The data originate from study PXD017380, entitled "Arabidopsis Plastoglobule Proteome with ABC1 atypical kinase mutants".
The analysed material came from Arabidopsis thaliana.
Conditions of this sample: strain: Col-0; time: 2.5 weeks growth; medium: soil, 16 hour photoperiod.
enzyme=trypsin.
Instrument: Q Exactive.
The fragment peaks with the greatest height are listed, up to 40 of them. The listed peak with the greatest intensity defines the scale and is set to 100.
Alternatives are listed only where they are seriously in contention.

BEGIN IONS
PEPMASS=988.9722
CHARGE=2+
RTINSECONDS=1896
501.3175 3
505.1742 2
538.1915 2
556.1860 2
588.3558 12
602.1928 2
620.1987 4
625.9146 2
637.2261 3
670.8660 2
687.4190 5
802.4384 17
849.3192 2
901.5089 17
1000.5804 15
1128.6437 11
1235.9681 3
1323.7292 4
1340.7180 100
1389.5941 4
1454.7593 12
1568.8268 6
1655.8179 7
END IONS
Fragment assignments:
m/z 501.3175: y4
m/z 588.3558: y5
m/z 687.4190: y6
m/z 802.4384: y7
m/z 901.5089: y8
m/z 1000.5804: y9
m/z 1128.6437: y10
m/z 1340.7180: y12
m/z 670.8660: y12^2
m/z 1454.7593: y13
m/z 1568.8268: y14
m/z 1655.8179: y15
m/z 637.2261: b6
m/z 849.3192: b8
m/z 1389.5941: b13
m/z 505.1742: b5-H2O
m/z 620.1987: b6-NH3
Rank 1: SSM[Oxidation]SNNPDQVVDVSQVVR (0.99)
Mods: oxidation on M3; Chemical formula: C79H133N25O32S; Monoisotopic mass: 1975.9269 Da; Precursor error: +1.5 ppm; Matched intensity: 94%; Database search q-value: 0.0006; Measured neutral mass: 1975.930 Da; Stretches of unproven order: S1-M3, P7-D8, Q15-R18